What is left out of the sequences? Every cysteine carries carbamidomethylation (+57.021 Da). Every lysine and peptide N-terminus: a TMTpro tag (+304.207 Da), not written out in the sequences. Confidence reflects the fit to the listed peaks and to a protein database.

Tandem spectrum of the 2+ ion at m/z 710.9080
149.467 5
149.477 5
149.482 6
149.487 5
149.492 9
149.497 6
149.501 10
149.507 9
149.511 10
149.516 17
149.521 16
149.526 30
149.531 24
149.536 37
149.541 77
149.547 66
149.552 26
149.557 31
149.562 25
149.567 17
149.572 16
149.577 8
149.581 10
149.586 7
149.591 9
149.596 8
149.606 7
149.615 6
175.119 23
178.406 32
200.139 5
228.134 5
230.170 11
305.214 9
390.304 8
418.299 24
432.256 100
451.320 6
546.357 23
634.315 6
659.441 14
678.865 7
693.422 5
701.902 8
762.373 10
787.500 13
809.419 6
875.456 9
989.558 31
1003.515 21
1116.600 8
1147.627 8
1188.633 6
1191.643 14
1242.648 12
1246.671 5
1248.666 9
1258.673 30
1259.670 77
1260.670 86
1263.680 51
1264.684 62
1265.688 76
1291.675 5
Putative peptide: LQIQSDTGVR
Assignment confidence: 99%
Mods: only the fixed ones; Calculated mass: 1419.8006 Da; Precursor error: +0.6 ppm; Explained intensity: 23%; Backbone bonds with an ion: 7 of 9; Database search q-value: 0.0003; From protein: Serine hydroxymethyltransferase, cytosolic (SHMT1, P34896); Organism: Homo sapiens; Observed mass: 1419.801 Da
Marked peaks:
149.467 5 ?
149.477 5 ?
149.482 6 ?
149.487 5 ?
149.492 9 ?
149.497 6 ?
149.501 10 ?
149.507 9 ?
149.511 10 ?
149.516 17 ?
149.521 16 ?
149.526 30 ?
149.531 24 ?
149.536 37 ?
149.541 77 ?
149.547 66 ?
149.552 26 ?
149.557 31 ?
149.562 25 ?
149.567 17 ?
149.572 16 ?
149.577 8 ?
149.581 10 ?
149.586 7 ?
149.591 9 ?
149.596 8 ?
149.606 7 ?
149.615 6 ?
175.119 23 y1
178.406 32 ?
200.139 5 ?
228.134 5 ?
230.170 11 ?
305.214 9 intact tag
390.304 8 a1
418.299 24 b1
432.256 100 y4
451.320 6 ?
546.357 23 b2
634.315 6 y6
659.441 14 b3
678.865 7 ?
693.422 5 ?
701.902 8 p-H2O^2+
762.373 10 y7
787.500 13 b4
809.419 6 ?
875.456 9 y8
989.558 31 b6
1003.515 21 y9
1116.600 8 ?
1147.627 8 b8
1188.633 6 ?
1191.643 14 ?
1242.648 12 ?
1246.671 5 ?
1248.666 9 ?
1258.673 30 ?
1259.670 77 ?
1260.670 86 ?
1263.680 51 ?
1264.684 62 ?
1265.688 76 ?
1291.675 5 ?

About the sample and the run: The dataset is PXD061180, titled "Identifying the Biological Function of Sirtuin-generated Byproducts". The specimen is from Homo sapiens. Experimental condition: strain: HCT116; material: cell lysate; extract: soluble fraction after 48-58 °C heat gradient; multiplexed treatments: water control, O-acetyl-ADP-ribose, ADP-ribose, nicotinamide, NAD, AMP (1 mM each). Protein cleavage by trypsin. Measured on Orbitrap Fusion Lumos (HCD).